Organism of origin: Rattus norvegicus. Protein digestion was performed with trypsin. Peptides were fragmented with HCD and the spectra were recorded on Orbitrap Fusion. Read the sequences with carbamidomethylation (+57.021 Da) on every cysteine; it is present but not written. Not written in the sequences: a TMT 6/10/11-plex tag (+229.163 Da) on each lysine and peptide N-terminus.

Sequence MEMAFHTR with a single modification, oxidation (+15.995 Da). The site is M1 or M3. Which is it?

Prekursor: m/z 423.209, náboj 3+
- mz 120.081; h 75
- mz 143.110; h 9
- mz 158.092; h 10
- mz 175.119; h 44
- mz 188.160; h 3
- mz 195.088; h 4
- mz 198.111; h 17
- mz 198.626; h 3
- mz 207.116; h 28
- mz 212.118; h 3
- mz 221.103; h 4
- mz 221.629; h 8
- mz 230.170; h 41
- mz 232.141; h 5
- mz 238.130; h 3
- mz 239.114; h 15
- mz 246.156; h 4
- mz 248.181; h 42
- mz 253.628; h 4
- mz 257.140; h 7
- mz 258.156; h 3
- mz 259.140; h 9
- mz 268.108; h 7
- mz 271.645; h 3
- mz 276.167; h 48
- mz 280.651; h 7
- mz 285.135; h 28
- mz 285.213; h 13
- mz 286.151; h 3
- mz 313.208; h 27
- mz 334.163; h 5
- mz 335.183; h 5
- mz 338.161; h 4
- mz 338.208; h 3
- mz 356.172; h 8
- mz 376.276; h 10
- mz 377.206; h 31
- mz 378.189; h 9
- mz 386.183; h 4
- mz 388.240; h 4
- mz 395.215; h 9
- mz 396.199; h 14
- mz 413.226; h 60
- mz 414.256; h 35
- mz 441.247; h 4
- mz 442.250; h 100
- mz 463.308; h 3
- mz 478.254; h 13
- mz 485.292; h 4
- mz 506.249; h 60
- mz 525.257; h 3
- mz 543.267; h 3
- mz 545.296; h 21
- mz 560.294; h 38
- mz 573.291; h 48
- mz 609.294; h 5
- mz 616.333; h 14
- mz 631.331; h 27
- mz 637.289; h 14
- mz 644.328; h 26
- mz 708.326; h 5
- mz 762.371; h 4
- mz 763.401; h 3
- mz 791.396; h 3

The site is M1, and the peptide is written M[Oxidation]EMAFHTR. The ions b1+ at 377.206, b2+ at 506.249 and y6+ at 762.371 fit M1 and not M3.

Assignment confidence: 99%
Fragment assignments: 120.081 immonium F, 158.092 y1-NH3+, 175.119 y1+, 198.111 y3-H2O++, 207.116 y3++, 221.103 int HT-H2O, 230.170 whole tag, 239.114 int HT, 257.140 int FH-CO, 258.156 y2-H2O+, 259.140 y2-NH3+, 271.645 y4-H2O++, 276.167 y2+, 280.651 y4++, 285.135 int FH, 356.172 int AFH, 377.206 b1+, 386.183 int FHT, 395.215 y3-H2O+, 396.199 y3-NH3+, 413.226 y3+, 442.250 b2-CH4SO+, 478.254 a2+, 506.249 b2+, 543.267 y4-NH3+, 560.294 y4+, 573.291 b3-CH4SO+, 609.294 a3+, 631.331 y5+, 637.289 b3+, 644.328 b4-CH4SO+, 708.326 b4+, 762.371 y6+, 791.396 b5-CH4SO+